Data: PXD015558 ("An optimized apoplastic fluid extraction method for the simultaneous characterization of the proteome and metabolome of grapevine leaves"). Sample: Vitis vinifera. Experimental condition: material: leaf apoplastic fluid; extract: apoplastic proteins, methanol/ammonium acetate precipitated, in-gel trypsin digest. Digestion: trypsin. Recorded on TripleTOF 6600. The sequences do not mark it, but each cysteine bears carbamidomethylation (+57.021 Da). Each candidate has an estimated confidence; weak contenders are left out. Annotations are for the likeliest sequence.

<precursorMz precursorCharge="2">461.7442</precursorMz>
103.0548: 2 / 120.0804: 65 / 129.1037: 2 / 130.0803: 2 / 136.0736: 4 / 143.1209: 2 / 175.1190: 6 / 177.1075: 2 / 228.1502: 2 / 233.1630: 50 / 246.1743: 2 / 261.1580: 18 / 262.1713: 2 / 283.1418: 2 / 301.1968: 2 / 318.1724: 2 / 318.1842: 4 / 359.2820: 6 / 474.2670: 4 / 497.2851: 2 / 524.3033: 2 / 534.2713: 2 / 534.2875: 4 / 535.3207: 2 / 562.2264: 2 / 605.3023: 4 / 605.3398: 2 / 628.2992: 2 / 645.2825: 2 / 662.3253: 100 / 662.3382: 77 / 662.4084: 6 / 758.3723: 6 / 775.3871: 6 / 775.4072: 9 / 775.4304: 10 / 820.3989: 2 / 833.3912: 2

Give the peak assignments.
175.1190: y1
474.2670: y4
605.3023: y5
662.3253: y6
775.4072: y7
261.1580: b2
318.1842: b3
758.3723: y7-17
233.1630: a2
120.0804: Imm-F

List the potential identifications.
FLGMDALR
Assignment confidence: high
Lower-ranked matches: none close